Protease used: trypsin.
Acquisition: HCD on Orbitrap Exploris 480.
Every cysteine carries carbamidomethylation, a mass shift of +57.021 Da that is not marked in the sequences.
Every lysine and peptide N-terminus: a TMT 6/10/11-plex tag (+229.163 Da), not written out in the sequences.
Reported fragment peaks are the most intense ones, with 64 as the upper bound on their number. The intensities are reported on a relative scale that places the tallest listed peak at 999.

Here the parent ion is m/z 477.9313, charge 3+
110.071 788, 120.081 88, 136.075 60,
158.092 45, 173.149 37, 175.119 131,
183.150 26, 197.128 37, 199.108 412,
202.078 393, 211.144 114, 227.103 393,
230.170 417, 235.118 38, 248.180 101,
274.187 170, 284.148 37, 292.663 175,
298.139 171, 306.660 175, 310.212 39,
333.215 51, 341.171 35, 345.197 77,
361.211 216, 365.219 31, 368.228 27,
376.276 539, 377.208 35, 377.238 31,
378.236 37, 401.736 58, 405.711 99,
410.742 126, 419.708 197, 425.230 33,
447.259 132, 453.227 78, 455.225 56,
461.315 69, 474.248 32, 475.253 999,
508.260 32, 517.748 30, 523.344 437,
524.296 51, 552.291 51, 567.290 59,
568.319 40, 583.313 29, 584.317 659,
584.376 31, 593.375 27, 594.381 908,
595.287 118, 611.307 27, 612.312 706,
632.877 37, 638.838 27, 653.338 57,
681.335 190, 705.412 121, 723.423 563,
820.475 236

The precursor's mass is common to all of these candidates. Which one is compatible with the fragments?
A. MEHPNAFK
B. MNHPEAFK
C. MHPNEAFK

Select B (MNHPEAFK). The b and y ion matches total 6 for A, 12 for B and 7 for C.

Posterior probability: 0.99
Peak annotations: immonium H = 110.071, immonium F = 120.081, int(PE-CO) = 199.108, int(PE) = 227.103, cleaved tag = 230.170, int(HP) = 235.118, int(PEA) = 298.139, b3(2+) = 306.660, a1 = 333.215, b1 = 361.211, y1 = 376.276, y5-H2O(2+) = 401.736, y5(2+) = 410.742, b5(2+) = 419.708, a2 = 447.259, b6(2+) = 455.225, b2 = 475.253, y2 = 523.344, a3 = 584.317, y3 = 594.381, b3-NH3 = 595.287, b3 = 612.312, y4-H2O = 705.412, y4 = 723.423, y5 = 820.475